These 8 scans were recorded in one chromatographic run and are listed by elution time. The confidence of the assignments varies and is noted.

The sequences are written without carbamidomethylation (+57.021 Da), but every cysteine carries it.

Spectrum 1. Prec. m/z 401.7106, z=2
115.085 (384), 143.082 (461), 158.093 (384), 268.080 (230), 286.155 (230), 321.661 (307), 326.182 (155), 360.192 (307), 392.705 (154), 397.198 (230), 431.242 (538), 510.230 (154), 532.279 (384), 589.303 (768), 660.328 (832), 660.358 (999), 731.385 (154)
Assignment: AAAGTAGQR, secure
Formula: C31H55N13O12
Precursor error: -3.3 ppm
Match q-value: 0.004
Cleavage: one end was not made by the enzyme
Identified fragments:
| m/z | ion |
|---|---|
| 660.328 | y(7) |
| 589.303 | y(6) |
| 431.242 | y(4) |
| 143.082 | b(2) |
| 115.085 | a(2) |
| 158.093 | y(1)-NH3 |
| 532.279 | y(5) |
| 321.661 | y(7)-H2O²⁺ |
| 360.192 | y(3) |
| 286.155 | y(2)-NH3 |
| 392.705 | precursor-H2O²⁺ |
| 731.385 | y(8) |

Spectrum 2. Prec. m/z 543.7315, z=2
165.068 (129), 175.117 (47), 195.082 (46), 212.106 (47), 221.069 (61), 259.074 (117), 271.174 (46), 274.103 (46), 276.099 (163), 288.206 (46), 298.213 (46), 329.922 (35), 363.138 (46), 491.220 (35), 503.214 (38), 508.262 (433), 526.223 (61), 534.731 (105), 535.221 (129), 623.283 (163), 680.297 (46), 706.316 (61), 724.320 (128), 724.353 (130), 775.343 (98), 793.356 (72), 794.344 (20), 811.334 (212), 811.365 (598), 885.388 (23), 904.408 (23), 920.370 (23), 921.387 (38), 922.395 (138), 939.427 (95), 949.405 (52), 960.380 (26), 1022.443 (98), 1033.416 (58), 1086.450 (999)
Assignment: M[Oxidation]QSTDGM[Dioxidation]IR, probable
Formula: C40H71N13O18S2
Precursor error: +0.3 ppm
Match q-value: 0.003
Identified fragments:
| m/z | ion |
|---|---|
| 1086.450 | precursor |
| 811.365 | y(7) |
| 508.262 | y(4) |
| 276.099 | b(2) |
| 623.283 | y(5) |
| 922.395 | y(8)-NH3 |
| 535.221 | precursor-NH3²⁺ |
| 724.320 | y(6) |
| 259.074 | b(2)-NH3 |
| 534.731 | precursor-H2O²⁺ |
| 939.427 | y(8) |
| 793.356 | y(7)-H2O |
| 706.316 | y(6)-H2O |
| 175.117 | y(1) |
| 212.106 | b(2)-CH4SO |
| 271.174 | y(2)-NH3 |
| 274.103 | int. TDG |
| 288.206 | y(2) |
| 363.138 | b(3) |
| 921.387 | y(8)-H2O |
| 491.220 | y(4)-NH3 |
| 794.344 | y(7)-NH3 |

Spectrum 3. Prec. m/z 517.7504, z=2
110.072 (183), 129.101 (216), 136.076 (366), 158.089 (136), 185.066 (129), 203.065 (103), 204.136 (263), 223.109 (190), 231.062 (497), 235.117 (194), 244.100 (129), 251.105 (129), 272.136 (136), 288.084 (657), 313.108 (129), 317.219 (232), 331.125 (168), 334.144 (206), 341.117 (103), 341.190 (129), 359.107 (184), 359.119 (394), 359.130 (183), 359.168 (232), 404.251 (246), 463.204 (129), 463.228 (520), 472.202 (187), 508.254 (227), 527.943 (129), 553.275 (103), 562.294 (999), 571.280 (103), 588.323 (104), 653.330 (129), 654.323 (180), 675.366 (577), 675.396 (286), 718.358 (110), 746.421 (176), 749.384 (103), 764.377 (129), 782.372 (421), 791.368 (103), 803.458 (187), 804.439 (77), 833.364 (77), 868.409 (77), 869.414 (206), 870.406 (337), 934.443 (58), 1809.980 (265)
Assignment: DDGAIVSSGGR with an M+1 precursor, secure
Formula: C40H68N14O18
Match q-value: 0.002
Identified fragments:
| m/z | ion |
|---|---|
| 562.294 | y(6) |
| 288.084 | b(3) |
| 675.366 | y(7) |
| 463.228 | y(5) |
| 231.062 | b(2) |
| 359.119 | b(4) |
| 359.168 | y(4)-NH3 |
| 508.254 | precursor-H2O²⁺ |
| 223.109 | y(5)-H2O²⁺ |
| 472.202 | b(5) |
| 803.458 | y(9) |
| 746.421 | y(8) |
| 331.125 | a(4) |
| 158.089 | y(1)-NH3 |
| 272.136 | y(3)-NH3 |
| 203.065 | a(2) |
| 571.280 | b(6) |
| 341.117 | b(4)-H2O |
| 553.275 | b(6)-H2O |

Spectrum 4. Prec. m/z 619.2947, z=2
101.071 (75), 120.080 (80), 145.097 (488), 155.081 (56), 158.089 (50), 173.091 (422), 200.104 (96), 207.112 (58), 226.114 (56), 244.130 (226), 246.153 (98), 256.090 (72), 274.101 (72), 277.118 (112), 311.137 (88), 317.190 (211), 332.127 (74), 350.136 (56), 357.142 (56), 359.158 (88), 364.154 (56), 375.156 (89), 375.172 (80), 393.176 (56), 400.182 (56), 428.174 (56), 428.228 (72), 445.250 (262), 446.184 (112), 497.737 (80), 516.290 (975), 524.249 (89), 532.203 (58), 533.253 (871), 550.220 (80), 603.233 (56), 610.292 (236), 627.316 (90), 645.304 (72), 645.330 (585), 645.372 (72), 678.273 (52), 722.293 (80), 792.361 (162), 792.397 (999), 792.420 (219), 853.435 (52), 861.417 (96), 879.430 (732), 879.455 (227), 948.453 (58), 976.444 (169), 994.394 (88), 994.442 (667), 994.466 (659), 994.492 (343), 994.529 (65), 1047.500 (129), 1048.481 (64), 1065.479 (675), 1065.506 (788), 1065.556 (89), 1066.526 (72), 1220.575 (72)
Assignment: TAAN[Deamidated]SFEAQAAR, secure
Formula: C51H80N16O20
Precursor error: +1.1 ppm
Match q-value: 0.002
Identified fragments:
| m/z | ion |
|---|---|
| 792.397 | y(7) |
| 516.290 | y(5) |
| 533.253 | y(10)²⁺ |
| 1065.506 | y(10) |
| 879.430 | y(8) |
| 994.466 | y(9) |
| 645.330 | y(6) |
| 145.097 | a(2) |
| 173.091 | b(2) |
| 445.250 | y(4) |
| 610.292 | precursor-H2O²⁺ |
| 244.130 | b(3) |
| 317.190 | y(3) |
| 976.444 | y(9)-H2O |
| 1047.500 | y(10)-H2O |
| 446.184 | b(5) |
| 277.118 | int. FE |
| 246.153 | y(2) |
| 200.104 | int. AQ |
| 861.417 | y(8)-H2O |
| 627.316 | y(6)-H2O |
| 524.249 | y(10)-H2O²⁺ |
| 359.158 | b(4) |
| 497.737 | y(9)²⁺ |
| 722.293 | b(7) |
| 120.080 | Imm-F |
| 101.071 | Imm-Q |
| 332.127 | int. N[Deamidated]SF-H2O |
| 274.101 | int. AN[Deamidated]S |
| 1066.526 | y(10) isotope |
| 428.228 | y(4)-NH3 |
| 256.090 | int. AN[Deamidated]S-H2O |
| 1048.481 | y(10)-NH3 |
| 400.182 | int. EAQA |
| 155.081 | b(2)-H2O |
| 226.114 | b(3)-H2O |
| 350.136 | int. N[Deamidated]SF |
| 364.154 | int. SFE |
| 428.174 | b(5)-H2O |
| 158.089 | y(1)-NH3 |

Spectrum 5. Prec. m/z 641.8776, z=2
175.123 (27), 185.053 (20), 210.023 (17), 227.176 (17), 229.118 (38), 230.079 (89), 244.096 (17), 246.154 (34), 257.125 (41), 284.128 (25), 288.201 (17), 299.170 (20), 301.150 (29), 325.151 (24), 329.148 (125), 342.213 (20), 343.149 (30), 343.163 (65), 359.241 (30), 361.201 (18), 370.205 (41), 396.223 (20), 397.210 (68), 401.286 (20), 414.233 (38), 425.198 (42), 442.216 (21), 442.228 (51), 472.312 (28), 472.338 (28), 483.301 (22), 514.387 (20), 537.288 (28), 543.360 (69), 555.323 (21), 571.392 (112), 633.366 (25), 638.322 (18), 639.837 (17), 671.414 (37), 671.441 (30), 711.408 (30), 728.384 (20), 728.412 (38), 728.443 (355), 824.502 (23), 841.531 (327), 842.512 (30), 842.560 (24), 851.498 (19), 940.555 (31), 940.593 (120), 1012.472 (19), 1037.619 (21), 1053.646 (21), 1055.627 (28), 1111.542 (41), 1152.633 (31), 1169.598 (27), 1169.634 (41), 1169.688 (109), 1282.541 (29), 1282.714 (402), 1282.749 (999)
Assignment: IN[Deamidated]NVLGQALLAR, favoured or INN[Deamidated]VLGQALLAR, outside chance
Identified fragments (top candidate):
| m/z | ion |
|---|---|
| 1282.749 | precursor |
| 728.443 | y(7) |
| 841.531 | y(8) |
| 329.148 | int. N[Deamidated]NV |
| 940.593 | y(9) |
| 1169.688 | y(11) |
| 543.360 | y(5) |
| 343.163 | b(3) |
| 442.228 | b(4) |
| 425.198 | b(4)-NH3 |
| 370.205 | int. LGQA |
| 257.125 | int. GQA |
| 229.118 | b(2) |
| 414.233 | a(4) |
| 671.414 | y(6) |
| 246.154 | y(2) |
| 1152.633 | y(11)-NH3 |
| 359.241 | y(3) |
| 711.408 | y(7)-NH3 |
| 472.312 | y(4) |
| 537.288 | b(5)-H2O |
| 175.123 | y(1) |
| 633.366 | precursor-NH3²⁺ |
| 325.151 | b(3)-H2O |
| 824.502 | y(8)-NH3 |
| 555.323 | b(5) |
| 1037.619 | b(10) |
| 342.213 | y(3)-NH3 |
| 299.170 | int. LGQ |

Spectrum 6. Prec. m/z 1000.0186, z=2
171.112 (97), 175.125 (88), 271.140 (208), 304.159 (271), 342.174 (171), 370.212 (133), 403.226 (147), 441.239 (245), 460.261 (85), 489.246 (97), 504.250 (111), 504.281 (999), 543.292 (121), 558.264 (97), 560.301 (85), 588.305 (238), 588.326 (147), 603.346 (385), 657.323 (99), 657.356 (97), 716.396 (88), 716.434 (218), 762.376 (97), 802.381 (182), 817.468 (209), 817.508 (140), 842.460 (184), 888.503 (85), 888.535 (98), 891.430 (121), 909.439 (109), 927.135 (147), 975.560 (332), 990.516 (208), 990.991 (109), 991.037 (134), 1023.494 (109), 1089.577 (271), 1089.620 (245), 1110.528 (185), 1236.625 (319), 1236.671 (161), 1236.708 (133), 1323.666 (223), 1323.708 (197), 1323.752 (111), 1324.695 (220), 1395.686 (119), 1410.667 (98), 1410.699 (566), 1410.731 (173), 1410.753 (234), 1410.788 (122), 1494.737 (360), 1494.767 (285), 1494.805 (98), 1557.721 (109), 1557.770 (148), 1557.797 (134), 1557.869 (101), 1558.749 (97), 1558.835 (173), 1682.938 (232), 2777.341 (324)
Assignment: VAAQAFSSFNSATLVTVER with an M+1 precursor, secure
Formula: C88H140N24O29
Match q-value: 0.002
Identified fragments:
| m/z | ion |
|---|---|
| 504.281 | y(4) |
| 603.346 | y(5) |
| 975.560 | y(9) |
| 1494.767 | b(15) |
| 304.159 | y(2) |
| 1089.577 | y(10) |
| 441.239 | b(5) |
| 588.305 | b(6) |
| 1324.695 | y(12) isotope |
| 716.434 | y(6) |
| 817.468 | y(7) |
| 271.140 | int. AAQ |
| 990.516 | precursor-H2O²⁺ |
| 1323.708 | y(12) |
| 1110.528 | b(11) |
| 1410.731 | y(13) |
| 342.174 | int. AAQA |
| 1236.671 | y(11) |
| 403.226 | y(3) |
| 1557.797 | y(14) |
| 370.212 | b(4) |
| 891.430 | b(9)-H2O |
| 1395.686 | b(14) |
| 909.439 | b(9) |
| 990.991 | precursor-NH3²⁺ |
| 1023.494 | b(10) |
| 657.323 | b(7)-H2O |
| 171.112 | b(2) |
| 762.376 | b(8) |
| 175.125 | y(1) |
| 888.503 | y(8) |

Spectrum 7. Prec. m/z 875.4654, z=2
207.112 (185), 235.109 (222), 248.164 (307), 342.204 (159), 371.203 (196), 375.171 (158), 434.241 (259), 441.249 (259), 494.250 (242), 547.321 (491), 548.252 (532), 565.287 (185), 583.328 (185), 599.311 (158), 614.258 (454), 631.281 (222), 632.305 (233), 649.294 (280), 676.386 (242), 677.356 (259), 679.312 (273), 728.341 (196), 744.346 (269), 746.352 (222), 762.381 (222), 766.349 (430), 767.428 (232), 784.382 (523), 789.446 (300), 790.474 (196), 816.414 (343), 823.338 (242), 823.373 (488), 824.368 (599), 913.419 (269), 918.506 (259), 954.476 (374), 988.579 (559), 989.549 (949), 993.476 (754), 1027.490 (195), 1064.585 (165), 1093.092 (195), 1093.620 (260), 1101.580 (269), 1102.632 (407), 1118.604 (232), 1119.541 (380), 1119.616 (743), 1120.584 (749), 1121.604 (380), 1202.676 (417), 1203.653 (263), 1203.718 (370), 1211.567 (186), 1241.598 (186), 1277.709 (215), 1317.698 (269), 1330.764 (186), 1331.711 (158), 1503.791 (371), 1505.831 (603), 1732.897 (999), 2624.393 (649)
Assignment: SFANQTIAQIELWTK, secure
Formula: C80H124N20O24
Precursor error: +3.7 ppm
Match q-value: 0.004
Cleavage: one end was not made by the enzyme
Identified fragments:
| m/z | ion |
|---|---|
| 988.579 | y(8) |
| 548.252 | b(5) |
| 547.321 | y(4) |
| 1202.676 | y(10) |
| 816.414 | b(8)-NH3 |
| 248.164 | y(2) |
| 789.446 | y(6) |
| 649.294 | b(6) |
| 744.346 | b(7)-H2O |
| 434.241 | y(3) |
| 676.386 | y(5) |
| 235.109 | b(2) |
| 631.281 | b(6)-H2O |
| 762.381 | b(7) |
| 1330.764 | y(11) |
| 207.112 | a(2) |

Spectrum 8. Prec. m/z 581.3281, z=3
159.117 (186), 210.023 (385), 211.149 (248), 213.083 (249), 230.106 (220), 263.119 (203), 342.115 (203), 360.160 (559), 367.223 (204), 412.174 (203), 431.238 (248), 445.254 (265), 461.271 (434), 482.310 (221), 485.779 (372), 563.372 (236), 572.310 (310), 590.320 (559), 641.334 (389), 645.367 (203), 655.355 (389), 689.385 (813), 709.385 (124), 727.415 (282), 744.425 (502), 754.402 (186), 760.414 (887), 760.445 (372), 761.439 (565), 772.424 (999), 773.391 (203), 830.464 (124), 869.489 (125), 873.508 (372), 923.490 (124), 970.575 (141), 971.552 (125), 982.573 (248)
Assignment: VPDFLSLPIAVENSLK, probable
Formula: C81H132N18O24
Precursor error: -2.1 ppm
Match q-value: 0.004
Cleavage: one end was not made by the enzyme
Identified fragments:
| m/z | ion |
|---|---|
| 772.424 | b(7) |
| 760.414 | y(7) |
| 689.385 | y(6) |
| 360.160 | int. PDF |
| 590.320 | y(5) |
| 744.425 | a(7) |
| 461.271 | y(4) |
| 641.334 | b(6)-H2O |
| 485.779 | y(9)²⁺ |
| 873.508 | y(8) |
| 572.310 | b(5) |
| 211.149 | int. LP |
| 982.573 | b(9) |
| 754.402 | b(7)-H2O |
| 970.575 | y(9) |
| 869.489 | b(8) |

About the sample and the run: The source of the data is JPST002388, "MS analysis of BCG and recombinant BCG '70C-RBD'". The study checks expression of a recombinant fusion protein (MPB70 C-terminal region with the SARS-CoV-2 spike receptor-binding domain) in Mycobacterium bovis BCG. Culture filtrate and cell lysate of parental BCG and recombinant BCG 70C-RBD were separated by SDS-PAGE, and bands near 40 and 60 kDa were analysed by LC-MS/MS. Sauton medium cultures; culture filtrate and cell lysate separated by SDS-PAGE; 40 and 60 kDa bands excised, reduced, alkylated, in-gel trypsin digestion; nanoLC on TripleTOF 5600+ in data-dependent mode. Recorded for this sample: organism: Mycobacterium bovis BCG; medium: Sauton medium; extract: SDS-PAGE gel band, in-gel trypsin digest. Protease for the digest: trypsin. The peptides were measured on TripleTOF 5600.